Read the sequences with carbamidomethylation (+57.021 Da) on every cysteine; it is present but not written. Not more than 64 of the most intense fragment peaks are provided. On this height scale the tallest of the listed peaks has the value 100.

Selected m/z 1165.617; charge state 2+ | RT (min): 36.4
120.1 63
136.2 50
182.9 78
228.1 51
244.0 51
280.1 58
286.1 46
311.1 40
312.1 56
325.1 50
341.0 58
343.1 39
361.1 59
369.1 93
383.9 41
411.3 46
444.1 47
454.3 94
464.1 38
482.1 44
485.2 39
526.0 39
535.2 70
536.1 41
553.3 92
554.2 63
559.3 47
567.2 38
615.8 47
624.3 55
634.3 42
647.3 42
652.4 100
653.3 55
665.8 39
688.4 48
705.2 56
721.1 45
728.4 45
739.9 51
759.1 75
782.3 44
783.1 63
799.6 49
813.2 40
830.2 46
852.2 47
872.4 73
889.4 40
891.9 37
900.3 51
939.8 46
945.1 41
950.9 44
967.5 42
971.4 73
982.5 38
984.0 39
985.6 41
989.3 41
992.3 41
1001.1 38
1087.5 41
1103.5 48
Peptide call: TPIGLAVYTEQADVLAELEAAR (probable)
Modifications: none | Calculated monoisotopic mass: 2329.2165 Da | Intensity explained: 22% | Residues the ladder does not order: T1-I3, L5-A6, Y8-D13, L15-A16, L18-R22
Fragment matches: b7 = 652.4; b4 = 369.1; b6 = 553.3; y8 = 872.4; y9 = 971.4; b3 = 312.1; b7 isotope = 653.3; y2-H2O = 228.1; y6 = 688.4; y5 = 559.3; y16++ = 889.4

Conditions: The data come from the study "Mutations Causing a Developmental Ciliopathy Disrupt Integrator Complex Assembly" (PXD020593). Species listed for the study: Drosophila melanogaster and Homo sapiens. Sample details: strain: S2. Proteins were subjected to digestion with trypsin. Instrument for these spectra: Orbitrap Fusion. Expect fragment mass errors of up to 0.5 m/z.